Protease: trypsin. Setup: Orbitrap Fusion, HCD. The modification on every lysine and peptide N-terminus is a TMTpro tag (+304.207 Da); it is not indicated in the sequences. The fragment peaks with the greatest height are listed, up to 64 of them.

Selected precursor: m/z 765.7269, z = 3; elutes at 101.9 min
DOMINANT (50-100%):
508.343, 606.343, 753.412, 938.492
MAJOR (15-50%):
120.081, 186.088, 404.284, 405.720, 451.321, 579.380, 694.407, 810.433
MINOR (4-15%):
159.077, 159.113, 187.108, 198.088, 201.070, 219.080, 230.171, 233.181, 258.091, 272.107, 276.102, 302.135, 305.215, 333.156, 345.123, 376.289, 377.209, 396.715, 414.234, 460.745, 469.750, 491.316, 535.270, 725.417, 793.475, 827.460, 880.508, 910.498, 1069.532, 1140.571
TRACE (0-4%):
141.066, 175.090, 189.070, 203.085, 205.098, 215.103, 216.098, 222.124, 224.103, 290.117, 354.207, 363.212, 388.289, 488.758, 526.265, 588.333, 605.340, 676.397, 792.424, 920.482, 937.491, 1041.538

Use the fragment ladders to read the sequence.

Neutral precursor mass: 2294.159 Da, from m/z 765.7269 at charge 3+.

With water plus a proton (19.018) as the starting point, the y ladder from the C-terminus reads:
y1 451.321: +432.303 = K(+304.21)
y2 508.343: +57.022 = G
y3 579.380: +71.037 = A
y4 694.407: +115.027 = D
y5 793.475: +99.068 = V
y6 880.508: +87.033 = S
Last y ion to whole peptide (MH+): 1414.66 = a gap of unknown composition

b series from the N-terminal end, starting value H+ (1.007):
b1 404.284: +403.277 = V with the terminal +304.21
b2 491.316: +87.032 = S
b3 606.343: +115.027 = D
b4 753.412: +147.069 = F
b5 810.433: +57.021 = G
b6 938.492: +128.059 = Q
b7 1069.532: +131.040 = M
b8 1140.571: +71.039 = A

From b 1140.571, y 880.508 and the neutral mass: 275.09 = a gap that fits M(+15.99) + Q (order open)

From these steps alone: VSDFGQMA{275.09}SVDAGK.

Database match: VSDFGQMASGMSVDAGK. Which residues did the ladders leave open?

275.09 Da is SGM, whose residues add up to 275.094.
Whole peptide: calculated 2294.153 Da, measured 2294.159.

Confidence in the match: very high
Peaks accounted for:
120.081,immonium F
141.066,int AS-H2O
159.077,int AS
159.113,int SV-CO
175.090,int MA-CO
186.088,int GQ
187.108,int SV
189.070,int GM
198.088,int ASG-H2O
201.070,int MS-H2O
203.085,int MA
205.098,int FG
215.103,int VD
216.098,int ASG
219.080,int MS
258.091,int SGM-H2O
272.107,int MAS-H2O
276.102,int SGM
290.117,int MAS
302.135,int SVD
305.215,intact tag
333.156,int FGQ
376.289,a1
404.284,b1
451.321,y1
491.316,b2
508.343,y2
579.380,y3
588.333,b3-H2O
606.343,b3
676.397,y4-H2O
694.407,y4
725.417,a4
753.412,b4
792.424,b5-H2O
793.475,y5
810.433,b5
880.508,y6
910.498,a6
920.482,b6-H2O
938.492,b6
1041.538,a7
1069.532,b7
1140.571,b8